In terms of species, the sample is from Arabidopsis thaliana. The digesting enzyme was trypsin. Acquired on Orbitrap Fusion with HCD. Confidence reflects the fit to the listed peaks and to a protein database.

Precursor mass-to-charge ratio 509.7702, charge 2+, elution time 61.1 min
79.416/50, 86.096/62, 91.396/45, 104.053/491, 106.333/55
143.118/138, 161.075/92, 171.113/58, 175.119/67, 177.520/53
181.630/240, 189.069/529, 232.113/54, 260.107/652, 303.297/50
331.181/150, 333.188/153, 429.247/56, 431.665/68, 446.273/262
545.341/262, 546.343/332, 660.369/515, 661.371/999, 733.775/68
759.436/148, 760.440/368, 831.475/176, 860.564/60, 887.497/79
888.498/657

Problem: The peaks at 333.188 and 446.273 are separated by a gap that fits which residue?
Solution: Gap of 113.085 observed, consistent with residue mass 113.084 for leucine or isoleucine (L/I).

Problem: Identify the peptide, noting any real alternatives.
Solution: MGAVDVLTGR (high, 99%)

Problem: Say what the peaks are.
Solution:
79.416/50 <unknown>, 86.096/62 <Imm-L/I>, 91.396/45 <unknown>, 104.053/491 <Imm-M>, 106.333/55 <unknown>
143.118/138 <AV-CO internal>, 161.075/92 <a2>, 171.113/58 <AV internal>, 175.119/67 <y1>, 177.520/53 <unknown>
181.630/240 <unknown>, 189.069/529 <b2>, 232.113/54 <a3>, 260.107/652 <b3>, 303.297/50 <unknown>
331.181/150 <unknown>, 333.188/153 <y3>, 429.247/56 <y4-NH3>, 431.665/68 <unknown>, 446.273/262 <y4>
545.341/262 <y5>, 546.343/332 <unknown>, 660.369/515 <y6>, 661.371/999 <unknown>, 733.775/68 <unknown>
759.436/148 <y7>, 760.440/368 <unknown>, 831.475/176 <unknown>, 860.564/60 <unknown>, 887.497/79 <y9>
888.498/657 <unknown>

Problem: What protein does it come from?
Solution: Peroxidase 57 (PER57, Q43729), residues 292 to 301.

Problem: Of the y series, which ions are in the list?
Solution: y1, y3, y4, y5, y6, y7 and y9.

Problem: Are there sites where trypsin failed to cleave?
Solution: Zero.

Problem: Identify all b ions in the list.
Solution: b2 and b3.